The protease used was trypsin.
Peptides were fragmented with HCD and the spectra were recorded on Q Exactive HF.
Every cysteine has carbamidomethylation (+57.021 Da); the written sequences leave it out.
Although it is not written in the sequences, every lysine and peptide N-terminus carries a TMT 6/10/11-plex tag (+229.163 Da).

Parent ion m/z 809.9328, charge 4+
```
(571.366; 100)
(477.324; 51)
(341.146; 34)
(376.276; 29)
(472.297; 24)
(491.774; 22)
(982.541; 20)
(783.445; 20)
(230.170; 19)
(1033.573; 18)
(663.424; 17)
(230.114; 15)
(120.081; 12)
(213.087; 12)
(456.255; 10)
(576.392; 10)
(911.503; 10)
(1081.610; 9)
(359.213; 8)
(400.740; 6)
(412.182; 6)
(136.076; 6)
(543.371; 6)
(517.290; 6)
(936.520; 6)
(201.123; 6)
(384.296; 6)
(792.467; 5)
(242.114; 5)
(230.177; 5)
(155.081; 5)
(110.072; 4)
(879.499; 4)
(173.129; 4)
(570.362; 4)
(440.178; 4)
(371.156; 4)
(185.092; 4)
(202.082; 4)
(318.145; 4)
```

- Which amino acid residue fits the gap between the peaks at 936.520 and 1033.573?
  They sit 97.053 apart, and that matches proline (P) (residue mass 97.053).

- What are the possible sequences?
  * ELVPDQAVISDSTFSLANSPGSESVTK | 99%

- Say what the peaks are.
  376.276  y1+
477.324  y2+
576.392  y3+
663.424  y4+
792.467  y5+
879.499  y6+
936.520  y7+
1033.573  y8+
517.290  y8++
359.213  b1+
472.297  b2+
571.366  b3+
783.445  b5+
911.503  b6+
982.541  b7+
1081.610  b8+
543.371  a3+
155.081  internal-PG
173.129  internal-IS-CO
185.092  internal-SP
201.123  internal-IS
202.082  internal-NS
213.087  internal-PD
242.114  internal-SPG
341.146  internal-PDQ
371.156  internal-PGSE
412.182  internal-PDQA
120.081  immonium F
230.170  tag ion